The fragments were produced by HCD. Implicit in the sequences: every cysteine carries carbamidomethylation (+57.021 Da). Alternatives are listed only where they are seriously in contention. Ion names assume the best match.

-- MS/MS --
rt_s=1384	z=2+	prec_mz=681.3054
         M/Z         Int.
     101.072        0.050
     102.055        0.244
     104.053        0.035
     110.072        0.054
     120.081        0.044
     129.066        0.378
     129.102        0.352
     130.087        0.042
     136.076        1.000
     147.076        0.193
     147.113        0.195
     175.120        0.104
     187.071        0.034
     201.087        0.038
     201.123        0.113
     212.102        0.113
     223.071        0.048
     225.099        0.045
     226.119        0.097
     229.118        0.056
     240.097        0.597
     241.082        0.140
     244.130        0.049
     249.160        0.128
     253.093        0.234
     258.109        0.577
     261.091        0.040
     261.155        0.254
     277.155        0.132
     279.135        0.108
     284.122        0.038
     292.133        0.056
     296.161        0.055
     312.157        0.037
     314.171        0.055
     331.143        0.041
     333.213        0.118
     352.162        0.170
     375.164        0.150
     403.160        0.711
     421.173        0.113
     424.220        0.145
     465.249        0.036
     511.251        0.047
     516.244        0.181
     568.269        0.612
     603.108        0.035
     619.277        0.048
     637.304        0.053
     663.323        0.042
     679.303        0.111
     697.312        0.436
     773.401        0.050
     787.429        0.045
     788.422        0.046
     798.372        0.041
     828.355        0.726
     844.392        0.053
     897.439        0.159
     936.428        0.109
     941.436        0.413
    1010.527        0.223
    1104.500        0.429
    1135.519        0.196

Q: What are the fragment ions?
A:
y1	147.113
y2	261.155
y3	424.220
y4	511.251
y5	568.269
y6	697.312
y7	828.355
y8	941.436
y9	1104.500
b2	258.109
b3	421.173
y1-H2O	129.102
y1-NH3	130.087
y2-NH3	244.130
y6-H2O	679.303
b2-H2O	240.097
b2-NH3	241.082
b3-H2O	403.160
b4-H2O	516.244
a1	102.055
internal-EG	187.071
internal-YL-CO	249.160
internal-ME	261.091
internal-YL	277.155
imm. Q	101.072
imm. M	104.053
imm. Y	136.076

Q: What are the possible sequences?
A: EQYLMEGSYNK (prob. 0.99)

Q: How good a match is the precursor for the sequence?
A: Theory gives m/z 681.3057; the error is then -0.5 ppm.

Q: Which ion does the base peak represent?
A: That peak, m/z 136.076, is imm. Y: the immonium ion of tyrosine.

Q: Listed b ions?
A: b2 and b3.

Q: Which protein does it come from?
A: 26S proteasome non-ATPase regulatory subunit 8 (PSMD8, P48556), residues 233 to 243.